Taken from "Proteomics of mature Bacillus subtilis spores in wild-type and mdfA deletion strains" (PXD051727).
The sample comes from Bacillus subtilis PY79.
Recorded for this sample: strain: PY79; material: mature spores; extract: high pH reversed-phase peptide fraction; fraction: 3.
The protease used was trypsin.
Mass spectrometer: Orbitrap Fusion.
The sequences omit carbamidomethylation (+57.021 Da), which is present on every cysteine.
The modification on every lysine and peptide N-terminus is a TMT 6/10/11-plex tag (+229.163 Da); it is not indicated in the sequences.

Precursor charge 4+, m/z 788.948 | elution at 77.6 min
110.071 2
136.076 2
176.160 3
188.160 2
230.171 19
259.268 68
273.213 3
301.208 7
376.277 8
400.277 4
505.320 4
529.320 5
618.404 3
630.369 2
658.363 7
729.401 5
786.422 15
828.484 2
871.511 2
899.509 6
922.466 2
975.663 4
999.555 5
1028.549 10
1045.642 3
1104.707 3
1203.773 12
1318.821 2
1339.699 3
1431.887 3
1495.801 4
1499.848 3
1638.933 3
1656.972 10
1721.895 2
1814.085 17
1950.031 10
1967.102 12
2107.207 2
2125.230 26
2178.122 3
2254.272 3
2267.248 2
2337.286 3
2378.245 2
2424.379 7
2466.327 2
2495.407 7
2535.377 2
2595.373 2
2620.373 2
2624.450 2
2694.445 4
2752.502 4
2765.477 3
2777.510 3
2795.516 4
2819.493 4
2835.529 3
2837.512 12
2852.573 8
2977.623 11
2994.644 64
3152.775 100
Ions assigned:
3152.775 → parent
2125.230 → y14
230.171 → cleaved tag
1814.085 → y11
786.422 → b6
1203.773 → y6
1028.549 → b8
2852.573 → y21
376.277 → y1
658.363 → b4
301.208 → b1
2495.407 → y18
2424.379 → y17
899.509 → b7
529.320 → b3
729.401 → b5
400.277 → b2
505.320 → y2
975.663 → y4
1495.801 → b12
1339.699 → b11
618.404 → y3
273.213 → a1
2178.122 → b18
1431.887 → y8
2777.510 → b21
2254.272 → y15
2835.529 → y21-NH3
1104.707 → y5
2624.450 → y19
2535.377 → b19
2107.207 → y14-H2O
1721.895 → b14
871.511 → a7
630.369 → a4
Match: AVEEAGIEPVDRPEIDVEKIEK 0.99
Mods: only the fixed ones | Bond coverage: 17 of 21 | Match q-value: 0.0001 | Order not fixed by the main ion series: P9-D11, P13-E14, I15-D16